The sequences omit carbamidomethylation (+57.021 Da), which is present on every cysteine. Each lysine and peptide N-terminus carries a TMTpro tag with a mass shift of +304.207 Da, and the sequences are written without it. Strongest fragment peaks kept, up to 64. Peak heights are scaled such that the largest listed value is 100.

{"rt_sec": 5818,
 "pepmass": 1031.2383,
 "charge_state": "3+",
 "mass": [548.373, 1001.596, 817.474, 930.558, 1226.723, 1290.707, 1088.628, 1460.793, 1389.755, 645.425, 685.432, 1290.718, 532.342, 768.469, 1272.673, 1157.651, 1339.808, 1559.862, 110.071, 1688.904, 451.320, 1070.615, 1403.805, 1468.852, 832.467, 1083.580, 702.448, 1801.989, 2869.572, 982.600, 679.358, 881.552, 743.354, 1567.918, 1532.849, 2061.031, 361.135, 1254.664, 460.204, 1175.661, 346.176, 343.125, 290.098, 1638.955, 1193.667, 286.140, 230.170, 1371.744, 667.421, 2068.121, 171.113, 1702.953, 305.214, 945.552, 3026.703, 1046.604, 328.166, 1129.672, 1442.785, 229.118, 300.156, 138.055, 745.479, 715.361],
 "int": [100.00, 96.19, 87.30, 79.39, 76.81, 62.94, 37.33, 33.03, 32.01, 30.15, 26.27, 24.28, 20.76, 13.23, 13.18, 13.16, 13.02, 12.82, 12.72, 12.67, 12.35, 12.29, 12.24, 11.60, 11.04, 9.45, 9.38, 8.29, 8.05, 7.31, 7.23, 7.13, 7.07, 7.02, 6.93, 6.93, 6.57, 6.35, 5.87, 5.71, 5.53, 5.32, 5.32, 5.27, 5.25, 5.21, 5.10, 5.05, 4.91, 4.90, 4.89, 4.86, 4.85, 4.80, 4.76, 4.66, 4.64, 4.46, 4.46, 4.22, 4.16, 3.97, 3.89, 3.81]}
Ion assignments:
y1 +K: 451.320
y2 +P: 548.373
y3 +H: 685.432
y4 +M[Oxidation]: 832.467
y5 +L: 945.552
y6 +T: 1046.604
y7 +F: 1193.667
y8 +P: 1290.718
y9 +L: 1403.805
y10 +E: 1532.849
y12 +AV: 1702.953
b3 +GGL: 532.342
b4 +L: 645.425
b5 +G: 702.448
b6 +D: 817.474
b7 +L: 930.558
b8 +A: 1001.596
b9 +S: 1088.628
b10 +S: 1175.661
b12 +DV: 1389.755
b13 +A: 1460.793
b14 +V: 1559.862
b15 +E: 1688.904
b16 +L: 1801.989
b22^2+: 1272.673
y3-18: 667.421
y4-64: 768.469
y5-64: 881.552
y6-64: 982.600
y7-64: 1129.672
y8-64: 1226.723
y9-64: 1339.808
y10-64: 1468.852
y11-64: 1567.918
y12-64: 1638.955
b9-18: 1070.615
b10-18: 1157.651
b12-18: 1371.744
b13-18: 1442.785
int(GL): 171.113
int(DL): 229.118
int(LGD): 286.140
int(SSD): 290.098
int(DLA): 300.156
int(PFT-18): 328.166
int(PFT): 346.176
int(ASSD): 361.135
int(PFTLM[Oxidation]H): 743.354
imm(H): 110.071
tag ion: 305.214
Best candidate: GGLLGDLASSDVAVELPFTLM[Oxidation]HPK 0.99
Mods: oxidation on M21 | Chemical formula: C127[13C]14H229N29[15N]4O41S | Monoisotopic mass: 3090.6921 Da | Precursor mass error: +0.3 ppm | Cleavages seen: 20 of 23 | Protein: Beta-arrestin-1 (Arrb1, P29066) | Protein positions: 332-355 | Observed mass: 3090.693 Da | Residues the ladder does not order: G1-L3, D11-V12

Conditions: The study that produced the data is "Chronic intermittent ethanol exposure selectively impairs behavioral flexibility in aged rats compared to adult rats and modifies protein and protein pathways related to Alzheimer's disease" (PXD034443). The sample under study is from Rattus norvegicus. Experimental condition: material: hippocampus; time: aged (70 weeks old at start); tmt mix: ethanol gavage and water gavage rats; fraction: 9. Digest: trypsin. Acquired on Q Exactive HF.